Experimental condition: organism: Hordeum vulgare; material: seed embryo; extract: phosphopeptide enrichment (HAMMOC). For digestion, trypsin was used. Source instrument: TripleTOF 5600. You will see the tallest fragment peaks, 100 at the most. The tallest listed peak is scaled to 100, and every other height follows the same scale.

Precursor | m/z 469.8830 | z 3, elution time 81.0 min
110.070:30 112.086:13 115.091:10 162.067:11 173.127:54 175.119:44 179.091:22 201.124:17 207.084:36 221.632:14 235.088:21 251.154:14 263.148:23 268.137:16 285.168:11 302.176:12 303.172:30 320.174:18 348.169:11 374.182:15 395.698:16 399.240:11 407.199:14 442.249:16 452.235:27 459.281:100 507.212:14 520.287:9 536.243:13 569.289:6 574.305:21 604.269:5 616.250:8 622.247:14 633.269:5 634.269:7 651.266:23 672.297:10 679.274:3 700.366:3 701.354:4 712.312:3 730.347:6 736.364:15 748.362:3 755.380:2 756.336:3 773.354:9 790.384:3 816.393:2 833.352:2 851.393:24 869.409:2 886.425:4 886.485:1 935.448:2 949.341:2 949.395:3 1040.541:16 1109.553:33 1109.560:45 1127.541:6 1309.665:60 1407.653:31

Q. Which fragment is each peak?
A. 175.119 (y1+ +R), 459.281 (y3+ +QR), 574.305 (y4+ +D), 790.384 (y6+ +TD), 395.698 (y6++), 452.235 (y7++ +L), 1040.541 (y8+ +H), 604.269 (y9++ +S[Phospho]), 201.124 (b2+ +SL), 442.249 (y3-NH3+), 221.632 (y3-NH3++), 672.297 (y5-NH3+), 773.354 (y6-NH3+), 886.425 (y7-NH3+), 1109.553 (y9-H3PO4+), 407.199 (b4-H3PO4+), 520.287 (b5-H3PO4+), 736.364 (b7-H3PO4+), 851.393 (b8-H3PO4+), 173.127 (a2+), 1407.653 (parent+), 251.154 (int. HL), 285.168 (int. QR), 110.070 (imm H)

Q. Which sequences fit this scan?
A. SLS[Phospho]HLTDDQRR (confidence 99%)

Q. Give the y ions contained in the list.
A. y1, y3, y4, y6, y7, y8 and y9.